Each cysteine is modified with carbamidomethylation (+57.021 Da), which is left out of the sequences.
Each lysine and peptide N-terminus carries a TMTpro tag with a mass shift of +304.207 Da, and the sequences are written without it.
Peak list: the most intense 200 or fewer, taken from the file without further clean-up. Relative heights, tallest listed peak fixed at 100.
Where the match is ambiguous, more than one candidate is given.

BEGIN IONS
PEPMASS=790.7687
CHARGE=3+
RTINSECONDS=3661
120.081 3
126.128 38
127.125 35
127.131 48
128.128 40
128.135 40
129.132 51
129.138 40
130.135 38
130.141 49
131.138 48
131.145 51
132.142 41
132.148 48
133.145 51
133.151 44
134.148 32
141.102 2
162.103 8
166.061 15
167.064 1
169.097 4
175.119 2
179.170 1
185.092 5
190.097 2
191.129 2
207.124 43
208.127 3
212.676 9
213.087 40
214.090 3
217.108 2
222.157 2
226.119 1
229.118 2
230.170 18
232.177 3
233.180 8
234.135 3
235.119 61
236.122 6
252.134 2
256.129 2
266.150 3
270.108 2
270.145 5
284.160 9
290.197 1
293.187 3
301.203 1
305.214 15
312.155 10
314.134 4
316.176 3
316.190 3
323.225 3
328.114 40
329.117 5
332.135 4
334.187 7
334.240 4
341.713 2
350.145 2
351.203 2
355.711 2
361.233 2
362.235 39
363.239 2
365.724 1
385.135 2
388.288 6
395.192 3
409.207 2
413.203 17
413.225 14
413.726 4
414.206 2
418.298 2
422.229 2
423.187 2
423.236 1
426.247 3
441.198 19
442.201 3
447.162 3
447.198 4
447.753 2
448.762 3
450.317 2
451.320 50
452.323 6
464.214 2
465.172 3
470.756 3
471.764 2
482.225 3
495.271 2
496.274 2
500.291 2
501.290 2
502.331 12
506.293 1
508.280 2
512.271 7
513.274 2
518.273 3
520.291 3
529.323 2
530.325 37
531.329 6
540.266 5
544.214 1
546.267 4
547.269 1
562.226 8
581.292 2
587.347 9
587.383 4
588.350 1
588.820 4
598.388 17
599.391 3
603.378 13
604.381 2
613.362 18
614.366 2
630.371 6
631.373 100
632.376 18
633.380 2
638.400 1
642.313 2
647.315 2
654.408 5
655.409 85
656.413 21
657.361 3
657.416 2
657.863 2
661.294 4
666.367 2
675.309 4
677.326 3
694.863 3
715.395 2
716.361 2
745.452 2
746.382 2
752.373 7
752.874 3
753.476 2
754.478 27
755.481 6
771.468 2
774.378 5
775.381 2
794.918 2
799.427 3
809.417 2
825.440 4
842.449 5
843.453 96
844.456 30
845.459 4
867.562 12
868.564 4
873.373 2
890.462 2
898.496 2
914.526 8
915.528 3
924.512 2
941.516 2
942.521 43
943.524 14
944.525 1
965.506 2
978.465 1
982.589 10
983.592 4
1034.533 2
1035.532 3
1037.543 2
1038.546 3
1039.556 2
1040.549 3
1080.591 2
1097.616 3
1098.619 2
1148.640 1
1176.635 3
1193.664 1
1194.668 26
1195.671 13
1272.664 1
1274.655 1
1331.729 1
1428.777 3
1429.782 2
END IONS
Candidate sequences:
1. GPATPDVPHPDDLVGFK (confidence 0.99)
Molecular formula: C96[13C]14H170N22[15N]4O31
Error: -1.4 ppm
Bonds covered: 14 of 16
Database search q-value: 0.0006
Observed mass: 2369.284 Da
Stretches of unproven order: P2-A3, P5-D6
Fragment assignments:
y1	451.320
y2	598.388
y3	655.409
y4	754.478
y5	867.562
y6	982.589
y7	1097.616
y8	1194.668
y9	1331.729
y9^2	666.367
y10	1428.777
b1	362.235
b3	530.325
b4	631.373
b6	843.453
b7	942.521
b9	1176.635
b9^2	588.820
b11^2	694.863
b12^2	752.373
y7-17	1080.591
y9-18^2	657.361
b4-18	613.362
b6-18	825.440
b7-18	924.512
a1	334.240
a3	502.331
a4	603.378
a7	914.526
a9	1148.640
int. PA-28	141.102
int. PA	169.097
int. PD-28	185.092
int. PH-28	207.124
int. PD	213.087
int. DL	229.118
int. PH	235.119
int. PAT-18	252.134
int. PAT	270.145
int. PDV	312.155
int. TPD	314.134
int. PDD	328.114
int. VPH	334.187
int. HPD	350.145
int. PDVP	409.207
int. TPDV	413.203
int. PDDL	441.198
int. PHPD	447.198
int. HPDD	465.172
int. PATPD	482.225
int. PDDLV	540.266
int. PDVPH	546.267
int. PHPDD	562.226
int. PATPDV	581.292
int. PHPDDL	675.309
imm. F	120.081
cleaved tag	305.214
tag reporter	126.128
tag reporter	127.125
tag reporter	127.131
tag reporter	128.128
tag reporter	128.135
tag reporter	129.132
tag reporter	129.138
tag reporter	130.135
tag reporter	130.141
tag reporter	131.138
tag reporter	131.145
tag reporter	132.142
tag reporter	132.148
tag reporter	133.145
tag reporter	133.151
tag reporter	134.148
int. PH-28 iso1	208.127
int. PD iso1	214.090
int. PH iso1	236.122
int. PDD iso1	329.117
b1 iso1	363.239
int. TPDV iso1	414.206
int. PDDL iso1	442.201
y1 iso1	452.323
b3 iso1	531.329
int. PDVPH iso1	547.269
y2 iso1	599.391
a4 iso1	604.381
b4-18 iso1	614.366
b4 iso1	632.376
b4 iso2	633.380
y3 iso1	656.413
y3 iso2	657.416
y9-18^2 iso1	657.863
b12^2 iso1	752.874
y4 iso1	755.481
b6 iso1	844.456
b6 iso2	845.459
y5 iso1	868.564
a7 iso1	915.528
b7 iso1	943.524
b7 iso2	944.525
y6 iso1	983.592
y7 iso1	1098.619
y8 iso1	1195.671
y10 iso1	1429.782

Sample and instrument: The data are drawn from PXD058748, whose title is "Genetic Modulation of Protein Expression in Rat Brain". Material from Rattus norvegicus was analysed. Sample details: material: whole brain. The enzyme used for digestion was trypsin. How were the spectra acquired? On Orbitrap Fusion, using HCD.